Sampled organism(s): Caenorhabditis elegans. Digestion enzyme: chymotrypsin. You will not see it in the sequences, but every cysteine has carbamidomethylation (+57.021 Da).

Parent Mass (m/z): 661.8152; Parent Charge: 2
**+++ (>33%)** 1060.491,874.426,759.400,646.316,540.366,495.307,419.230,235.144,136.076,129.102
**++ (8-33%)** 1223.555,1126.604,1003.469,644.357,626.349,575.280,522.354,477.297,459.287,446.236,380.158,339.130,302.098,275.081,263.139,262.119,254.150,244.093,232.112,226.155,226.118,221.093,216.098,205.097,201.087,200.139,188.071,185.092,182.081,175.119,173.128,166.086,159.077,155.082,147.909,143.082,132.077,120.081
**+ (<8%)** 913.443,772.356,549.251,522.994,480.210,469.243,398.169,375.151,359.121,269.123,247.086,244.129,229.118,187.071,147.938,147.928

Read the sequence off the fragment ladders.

The neutral mass of the precursor (m/z 661.8152, 2+) is 1321.616 Da.

y ions: C-terminus first, starting mass water plus a proton (19.018):
y1 175.119: +156.101 = R
y ion 446.236: +271.117 = a gap that may be D + R (this step gives no order)
y ion 575.280: +129.044 = E
y ion 646.316: +71.036 = A
y ion 759.400: +113.084 = L/I
y ion 874.426: +115.026 = D
y ion 1003.469: +129.043 = E
y ion 1060.491: +57.022 = G
y ion 1223.555: +163.064 = Y
Going from the last y ion to the whole peptide (MH+): 99.07 = V

What the steps support is VYGEDLAE(271.117 Da)R; they leave the rest open. Mass does not tell L from I, so L stands for either.

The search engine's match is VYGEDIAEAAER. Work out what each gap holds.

The gap of 271.117 is AAE, calculated 271.117.
The peptide's calculated mass is 1321.615 Da.

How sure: 99%
Marked peaks: Imm-Y 136.076 | y1 175.119 | a2 235.144 | b2 263.139 | int GED 302.098 | y4 446.236 | y5 575.280 | y6 646.316 | y7 759.400 | y8 874.426 | y9 1003.469 | y10 1060.491 | y11 1223.555